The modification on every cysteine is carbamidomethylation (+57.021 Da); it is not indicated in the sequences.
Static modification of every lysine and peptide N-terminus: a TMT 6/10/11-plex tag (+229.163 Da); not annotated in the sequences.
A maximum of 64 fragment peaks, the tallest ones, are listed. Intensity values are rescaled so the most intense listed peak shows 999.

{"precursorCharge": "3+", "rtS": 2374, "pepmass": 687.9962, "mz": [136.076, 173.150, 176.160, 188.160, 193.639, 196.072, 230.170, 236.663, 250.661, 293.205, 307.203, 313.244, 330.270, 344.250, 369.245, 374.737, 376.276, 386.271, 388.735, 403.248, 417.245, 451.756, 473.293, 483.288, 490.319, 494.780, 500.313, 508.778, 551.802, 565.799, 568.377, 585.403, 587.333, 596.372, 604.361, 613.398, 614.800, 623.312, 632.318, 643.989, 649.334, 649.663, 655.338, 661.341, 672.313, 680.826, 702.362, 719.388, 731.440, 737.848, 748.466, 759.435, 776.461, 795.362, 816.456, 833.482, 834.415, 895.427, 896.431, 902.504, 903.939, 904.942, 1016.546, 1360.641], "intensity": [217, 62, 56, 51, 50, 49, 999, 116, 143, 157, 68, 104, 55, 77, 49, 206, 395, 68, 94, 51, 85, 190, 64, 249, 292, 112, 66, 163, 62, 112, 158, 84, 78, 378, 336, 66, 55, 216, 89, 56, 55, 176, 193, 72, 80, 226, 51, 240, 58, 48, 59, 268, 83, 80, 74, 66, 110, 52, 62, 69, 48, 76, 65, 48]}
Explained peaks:
ion	m/z
y1	376.276
y2	490.319
y3	604.361
y4	719.388
y5	834.415
b1	386.271
b1^2	193.639
b2	500.313
b2^2	250.661
b3	613.398
b3^2	307.203
b4	776.461
b4^2	388.735
b5	833.482
b5^2	417.245
y2-NH3	473.293
y3-NH3	587.333
y4-NH3	702.362
b2-NH3	483.288
b3-NH3	596.372
b4-NH3	759.435
b5-NH3	816.456
b6-H3PO4	902.504
b6-H3PO4^2	451.756
b7-H3PO4	1016.546
b7-H3PO4^2	508.778
b8-H3PO4^2	565.799
b9-H3PO4^2	623.312
b10-H3PO4	1360.641
b10-H3PO4^2	680.826
b11-H3PO4^2	737.848
a3	585.403
a4	748.466
precursor-H3PO4^3	655.338
immonium Y	136.076
intact tag	230.170
Interpretation: RNLYGS[+79.9663]NNDDNNK
Estimated confidence: very strong, 99%
PTMs: phosphorylation on S6
Molecular formula: C76[13C]8H135N24[15N]2O32P
Backbone bonds with an ion: 10 of 12
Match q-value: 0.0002
Protein: ubiquitinyl hydrolase 1 (PF3D7_1408700, Q8IM09)
Location: 5236-5248
Taxon: Plasmodium falciparum
Residues the ladder does not order: S6-N8

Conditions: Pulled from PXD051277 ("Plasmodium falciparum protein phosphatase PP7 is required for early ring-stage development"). The origin of the sample is Plasmodium falciparum 3D7. Conditions of this sample: strain: 3D7 DiCre PP7-HA:loxP; material: schizonts (saponin-lysed parasite pellet); medium: RPMI 1640 with Albumax II in human erythrocytes; extract: SMOAC phosphopeptide enrichment, basic reversed-phase fractionation; tmt channels: vehicle (DMSO) vs rapamycin-induced PP7 disruption, 5 each; fraction: fraction 4. The proteins were cleaved with trypsin. The peptide ions were fragmented by HCD; the mass spectrometer was Orbitrap Eclipse.